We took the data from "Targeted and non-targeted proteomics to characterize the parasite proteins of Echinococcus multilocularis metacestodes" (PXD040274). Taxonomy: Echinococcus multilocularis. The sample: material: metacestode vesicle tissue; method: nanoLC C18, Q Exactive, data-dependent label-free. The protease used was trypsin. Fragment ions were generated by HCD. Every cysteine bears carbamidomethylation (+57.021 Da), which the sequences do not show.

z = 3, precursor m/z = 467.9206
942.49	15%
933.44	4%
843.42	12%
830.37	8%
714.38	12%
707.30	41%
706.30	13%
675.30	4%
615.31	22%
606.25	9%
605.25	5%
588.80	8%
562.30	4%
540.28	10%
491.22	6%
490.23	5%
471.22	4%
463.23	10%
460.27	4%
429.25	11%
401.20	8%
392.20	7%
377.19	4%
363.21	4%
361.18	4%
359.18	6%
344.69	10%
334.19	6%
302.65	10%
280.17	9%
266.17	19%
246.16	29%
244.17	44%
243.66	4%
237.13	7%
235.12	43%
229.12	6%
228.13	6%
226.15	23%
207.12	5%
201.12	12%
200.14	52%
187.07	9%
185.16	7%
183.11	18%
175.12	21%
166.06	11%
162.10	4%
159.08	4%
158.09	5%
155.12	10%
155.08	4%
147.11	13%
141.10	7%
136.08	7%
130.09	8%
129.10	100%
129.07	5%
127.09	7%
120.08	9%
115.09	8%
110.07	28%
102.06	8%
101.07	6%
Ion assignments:
147.11	y1+ +K
244.17	y2+ +P
429.25	y4+ +GQ
615.31	y6+ +GE
714.38	y7+ +V
843.42	y8+ +E
942.49	y9+ +V
540.28	y10++ +H
588.80	y11++ +P
226.15	b2+ +PK
460.27	b4+ +PH
280.17	b5++ +V
344.69	b6++ +E
129.10	y1-H2O+
130.09	y1-NH3+
334.19	int. PHV
363.21	int. KPH
463.23	int. PHVE
562.30	int. PHVEV
101.07	imm(Q)
102.06	imm(E)
110.07	imm(H)
What it could be:
* PKPHVEVGEGQPK [99%]
Modifications: none
Chemical formula: C62H100N18O19
Precursor error: -0.9 ppm
Intensity explained: 45%
Bonds covered: 9 of 12
Order not shown by the fragments: P1-K2, G8-E9, G10-Q11